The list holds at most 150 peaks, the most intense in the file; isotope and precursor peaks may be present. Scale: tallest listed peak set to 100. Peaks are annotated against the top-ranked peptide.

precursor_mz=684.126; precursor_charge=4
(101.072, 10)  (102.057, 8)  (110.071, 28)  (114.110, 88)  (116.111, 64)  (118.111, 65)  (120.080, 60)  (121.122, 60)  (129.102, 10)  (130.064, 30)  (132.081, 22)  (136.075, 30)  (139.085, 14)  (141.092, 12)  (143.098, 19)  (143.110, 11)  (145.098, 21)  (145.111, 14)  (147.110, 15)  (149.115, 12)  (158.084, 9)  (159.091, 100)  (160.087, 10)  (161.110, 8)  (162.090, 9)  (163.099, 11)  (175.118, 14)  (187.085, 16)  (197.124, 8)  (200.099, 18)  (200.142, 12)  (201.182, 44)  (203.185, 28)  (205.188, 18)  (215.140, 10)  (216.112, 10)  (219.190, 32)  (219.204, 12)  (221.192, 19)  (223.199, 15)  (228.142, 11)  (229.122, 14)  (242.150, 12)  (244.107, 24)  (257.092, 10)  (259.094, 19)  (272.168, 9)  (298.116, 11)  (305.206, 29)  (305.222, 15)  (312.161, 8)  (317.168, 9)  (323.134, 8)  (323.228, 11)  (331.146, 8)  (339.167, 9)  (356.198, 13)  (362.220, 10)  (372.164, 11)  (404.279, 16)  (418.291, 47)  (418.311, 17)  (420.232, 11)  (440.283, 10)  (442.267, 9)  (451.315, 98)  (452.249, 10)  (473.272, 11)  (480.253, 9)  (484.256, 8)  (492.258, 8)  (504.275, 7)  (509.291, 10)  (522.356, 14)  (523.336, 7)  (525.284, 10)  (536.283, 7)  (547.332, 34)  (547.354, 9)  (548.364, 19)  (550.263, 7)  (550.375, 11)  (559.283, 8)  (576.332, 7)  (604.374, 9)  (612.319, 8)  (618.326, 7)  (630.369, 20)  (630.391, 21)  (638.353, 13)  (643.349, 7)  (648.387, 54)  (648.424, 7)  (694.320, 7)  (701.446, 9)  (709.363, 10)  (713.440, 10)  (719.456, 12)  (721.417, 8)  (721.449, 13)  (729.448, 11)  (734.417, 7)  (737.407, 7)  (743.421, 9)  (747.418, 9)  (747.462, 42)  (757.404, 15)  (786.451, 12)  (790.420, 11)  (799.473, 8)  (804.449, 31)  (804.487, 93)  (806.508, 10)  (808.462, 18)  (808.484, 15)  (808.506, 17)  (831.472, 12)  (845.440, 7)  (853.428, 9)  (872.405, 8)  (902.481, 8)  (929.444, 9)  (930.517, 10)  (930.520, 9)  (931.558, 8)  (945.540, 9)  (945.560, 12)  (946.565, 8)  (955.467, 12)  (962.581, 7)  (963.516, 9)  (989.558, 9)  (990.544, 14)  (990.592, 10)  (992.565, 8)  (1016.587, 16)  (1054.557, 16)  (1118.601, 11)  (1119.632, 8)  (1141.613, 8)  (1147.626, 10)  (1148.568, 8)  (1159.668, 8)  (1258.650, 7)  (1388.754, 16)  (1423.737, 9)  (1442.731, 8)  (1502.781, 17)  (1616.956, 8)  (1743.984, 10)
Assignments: 451.315 [y1], 522.356 [y2], 721.449 [y4], 808.484 [y5], 945.560 [y6], 473.272 [y6^2], 1016.587 [y7], 1147.626 [y8], 638.353 [y9^2], 1388.754 [y10], 1502.781 [y11], 808.462 [y12^2], 418.291 [b1], 547.332 [b2], 648.387 [b3], 747.462 [b4], 804.487 [b5], 990.544 [b6], 1118.601 [b7], 963.516 [b14^2], 1258.650 [y9-17], 630.369 [b3-18], 729.448 [b4-18], 786.451 [b5-18], 719.456 [a4], 216.112 [internal GW-28], 242.150 [internal QL], 244.107 [internal GW], 331.146 [internal QMA], 372.164 [internal GWQ], 101.072 [Q immonium], 102.057 [E immonium], 110.071 [H immonium], 159.091 [W immonium], 114.110 [reporter], 116.111 [reporter], 118.111 [reporter], 121.122 [reporter], 946.565 [y6 13C]
Top candidate: [+304.2054]-LETVGWQLNLQMAHSAQAK[+304.2054] (high)
PTMs: an iTRAQ 8-plex tag on the N-terminus and an iTRAQ 8-plex tag on K19
Formula: C107[13C]14H197N33[15N]2O34S
Calculated mass: 2732.4893 Da
Explained intensity: 45%
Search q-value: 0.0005
Source protein: COMM domain containing 10 (COMMD10, A0ABI7ZRF3)
Position in protein: 179-197
Protein's organism: Felis catus
Measured neutral mass: 2732.475 Da
Order taken from the database: A16-Q17

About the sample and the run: The sample was taken from Felis catus. Conditions of this sample: time: 7 days post-infection. Digestion: trypsin. Instrument: TripleTOF 5600.